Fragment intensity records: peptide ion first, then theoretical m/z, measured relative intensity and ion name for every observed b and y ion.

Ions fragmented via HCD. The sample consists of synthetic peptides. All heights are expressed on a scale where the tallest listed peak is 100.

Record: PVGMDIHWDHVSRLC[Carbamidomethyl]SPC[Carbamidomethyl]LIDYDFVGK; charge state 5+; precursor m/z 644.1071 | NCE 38
147.113; 25.3% (y1)
197.128; 77.9% (b2)
204.134; 100.0% (y2)
254.150; 30.7% (b3)
303.203; 72.5% (y3)
364.684; 2.3% (y6 2+)
375.684; 5.5% (b7 2+)
385.190; 6.6% (b4)
429.869; 2.1% (b11 3+)
450.271; 46.2% (y4)
458.880; 2.0% (b12 3+)
500.217; 42.6% (b5)
510.914; 1.9% (b13 3+)
526.237; 21.4% (b9 2+)
565.298; 45.7% (y5)
594.766; 14.7% (b10 2+)
601.952; 20.0% (b15 3+)
613.301; 9.3% (b6)
630.963; 33.7% (b16 3+)
663.314; 6.1% (b17 3+)
687.817; 4.0% (b12 2+)
716.657; 4.0% (b18 3+)
728.361; 40.7% (y6)
750.360; 15.6% (b7)
754.352; 18.9% (b19 3+)
765.867; 4.0% (b13 2+)
822.409; 7.3% (b14 2+)
843.388; 98.3% (y7)
902.424; 11.8% (b15 2+)
945.941; 13.3% (b16 2+)
956.472; 24.4% (y8)
1051.467; 11.5% (b9)
1074.482; 10.3% (b18 2+)
1188.526; 3.2% (b10)

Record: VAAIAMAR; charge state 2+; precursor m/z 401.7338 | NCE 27
171.113; 52.0% (b2)
175.119; 6.0% (y1)
224.620; 0.2% (y4 2+)
242.150; 26.8% (b3)
246.156; 2.4% (y2)
281.163; 3.9% (y5 2+)
316.681; 0.7% (y6 2+)
352.200; 0.4% (y7 2+)
355.234; 1.5% (b4)
377.197; 11.8% (y3)
426.271; 0.4% (b5)
448.234; 70.8% (y4)
557.312; 0.1% (b6)
561.318; 36.2% (y5)
632.355; 100.0% (y6)
703.392; 42.4% (y7)

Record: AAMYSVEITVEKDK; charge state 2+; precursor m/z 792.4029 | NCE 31
143.081; 4.5% (b2)
147.113; 16.5% (y1)
262.140; 12.6% (y2)
274.122; 57.3% (b3)
390.235; 13.3% (y3)
437.185; 5.7% (b4)
519.277; 27.6% (y4)
524.217; 6.5% (b5)
574.314; 4.9% (y10 2+)
618.346; 16.1% (y5)
655.846; 31.5% (y11 2+)
719.393; 42.2% (y6)
721.366; 38.9% (y12 2+)
756.884; 4.8% (y13 2+)
832.477; 40.2% (y7)
961.520; 88.9% (y8)
1060.589; 44.8% (y9)
1147.620; 100.0% (y10)
1310.684; 42.0% (y11)
1441.724; 10.7% (y12)

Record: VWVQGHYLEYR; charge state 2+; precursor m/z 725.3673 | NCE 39
175.119; 100.0% (y1)
286.155; 20.8% (b2)
338.182; 13.4% (y2)
467.225; 2.7% (y3)
580.309; 3.9% (y4)
743.372; 9.2% (y5)
937.453; 14.9% (y7)
983.510; 3.1% (b8)
1065.511; 10.3% (y8)
1164.580; 11.3% (y9)

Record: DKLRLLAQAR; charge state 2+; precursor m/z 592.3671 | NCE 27
175.119; 11.2% (y1)
244.129; 1.4% (b2)
445.252; 1.7% (y4)
470.806; 2.8% (y8 2+)
505.311; 1.3% (b9 2+)
513.314; 2.0% (b4)
534.854; 100.0% (y9 2+)
558.336; 1.9% (y5)
671.420; 4.2% (y6)
938.578; 1.5% (b8)
1009.615; 4.2% (b9)

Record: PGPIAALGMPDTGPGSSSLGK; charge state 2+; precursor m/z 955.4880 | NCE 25
147.113; 9.0% (y1)
155.081; 9.6% (b2)
204.134; 15.2% (y2)
365.218; 28.8% (b4)
404.250; 7.4% (y4)
436.255; 41.6% (b5)
491.282; 7.0% (y5)
507.293; 41.0% (b6)
620.377; 57.5% (b7)
677.398; 28.2% (b8)
732.389; 12.0% (y8)
789.410; 12.5% (y9)
808.439; 76.2% (b9)
878.451; 21.2% (y19 2+)
890.458; 27.9% (y10)
906.962; 10.8% (y20 2+)
1102.537; 100.0% (y12)
1121.566; 11.0% (b12)
1233.578; 28.7% (y13)
1290.599; 81.5% (y14)
1403.683; 25.2% (y15)
1474.721; 28.7% (y16)

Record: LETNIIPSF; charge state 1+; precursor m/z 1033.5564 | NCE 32
166.086; 2.9% (y1)
243.134; 39.4% (b2)
253.118; 10.1% (y2)
344.182; 14.0% (b3)
350.171; 48.1% (y3)
458.225; 97.4% (b4)
463.255; 18.4% (y4)
571.309; 100.0% (b5)
684.393; 10.0% (b6)

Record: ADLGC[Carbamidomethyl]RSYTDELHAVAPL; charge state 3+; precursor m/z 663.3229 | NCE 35
132.102; 1.3% (y1)
187.071; 6.0% (b2)
229.155; 100.0% (y2)
300.155; 2.1% (b3)
300.192; 5.3% (y3)
570.243; 3.4% (b10 2+)
634.764; 8.7% (b11 2+)
673.309; 3.0% (b6)
691.306; 2.6% (b12 2+)
759.836; 53.8% (b13 2+)
760.341; 43.8% (b7)
795.354; 39.0% (b14 2+)
844.888; 11.4% (b15 2+)
880.407; 3.5% (b16 2+)
923.404; 2.9% (b8)
1024.452; 2.1% (b9)
1139.479; 8.1% (b10)
1268.521; 22.8% (b11)
1381.605; 42.5% (b12)

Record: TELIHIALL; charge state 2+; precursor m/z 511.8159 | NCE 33
132.102; 56.5% (y1)
231.098; 94.3% (b2)
245.186; 32.3% (y2)
297.666; 9.1% (b5 2+)
344.182; 19.1% (b3)
354.208; 22.7% (b6 2+)
389.727; 11.0% (b7 2+)
457.266; 5.7% (b4)
566.366; 22.4% (y5)
594.325; 76.0% (b5)
707.409; 44.4% (b6)
778.446; 100.0% (b7)
792.534; 20.7% (y7)
891.530; 16.3% (b8)
921.577; 3.8% (y8)

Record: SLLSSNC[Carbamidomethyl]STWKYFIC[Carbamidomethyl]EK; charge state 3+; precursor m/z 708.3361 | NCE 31
147.113; 19.9% (y1)
201.123; 95.7% (b2)
276.155; 9.4% (y2)
314.207; 19.1% (b3)
436.186; 33.2% (y3)
549.270; 13.7% (y4)
696.339; 15.2% (y5)
761.347; 11.3% (y11 2+)
762.345; 4.9% (b7)
818.368; 14.1% (y12 2+)
859.402; 19.7% (y6)
861.884; 36.3% (y13 2+)
905.400; 100.0% (y14 2+)
961.942; 67.5% (y15 2+)
987.497; 13.4% (y7)
1173.576; 8.3% (y8)
1274.624; 6.2% (y9)
1361.656; 7.0% (y10)